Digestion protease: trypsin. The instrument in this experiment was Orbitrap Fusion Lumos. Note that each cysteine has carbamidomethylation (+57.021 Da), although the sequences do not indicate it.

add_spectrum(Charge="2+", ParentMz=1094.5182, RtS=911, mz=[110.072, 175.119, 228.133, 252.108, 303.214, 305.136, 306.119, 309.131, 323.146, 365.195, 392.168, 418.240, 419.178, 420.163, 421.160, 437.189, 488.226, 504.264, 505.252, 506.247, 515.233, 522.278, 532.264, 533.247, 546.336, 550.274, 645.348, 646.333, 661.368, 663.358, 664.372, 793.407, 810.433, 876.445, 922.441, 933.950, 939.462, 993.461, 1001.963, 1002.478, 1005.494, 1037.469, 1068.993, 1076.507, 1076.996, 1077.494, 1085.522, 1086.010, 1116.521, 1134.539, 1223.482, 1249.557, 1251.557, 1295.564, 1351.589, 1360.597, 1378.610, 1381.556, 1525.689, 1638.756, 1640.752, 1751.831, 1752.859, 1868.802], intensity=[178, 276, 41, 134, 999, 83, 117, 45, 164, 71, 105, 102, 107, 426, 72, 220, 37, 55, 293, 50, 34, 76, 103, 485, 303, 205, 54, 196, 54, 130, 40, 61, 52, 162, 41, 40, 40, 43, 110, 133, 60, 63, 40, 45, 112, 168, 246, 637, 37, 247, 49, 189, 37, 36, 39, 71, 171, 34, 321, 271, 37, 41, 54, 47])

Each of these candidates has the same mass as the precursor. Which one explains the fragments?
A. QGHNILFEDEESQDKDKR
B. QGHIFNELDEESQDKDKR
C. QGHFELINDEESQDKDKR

A

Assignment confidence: confident, 99%
Fragment ions: H immonium at 110.072, y1+ at 175.119, int(NI) at 228.133, int(HN) at 252.108, y2+ at 303.214, b3-H2O+ at 305.136, b3-NH3+ at 306.119, int(GHN) at 309.131, b3+ at 323.146, int(HNI) at 365.195, y3+ at 418.240, b4-H2O+ at 419.178, b4-NH3+ at 420.163, b4+ at 437.189, a5+ at 522.278, b5-H2O+ at 532.264, b5-NH3+ at 533.247, y4+ at 546.336, b5+ at 550.274, b6-H2O+ at 645.348, b6-NH3+ at 646.333, y5+ at 661.368, b6+ at 663.358, b7-NH3+ at 793.407, b7+ at 810.433, y7+ at 876.445, b8-NH3+ at 922.441, b8+ at 939.462, y16-NH3++ at 993.461, y16++ at 1001.963, y8+ at 1005.494, b9-NH3+ at 1037.469, p-H2O++ at 1085.522, p-NH3++ at 1086.010, y9-H2O+ at 1116.521, y9+ at 1134.539, y10+ at 1249.557, b11-NH3+ at 1295.564, y11-H2O+ at 1360.597, y11+ at 1378.610, y12+ at 1525.689, y13+ at 1638.756, y14+ at 1751.831, b16-NH3+ at 1868.802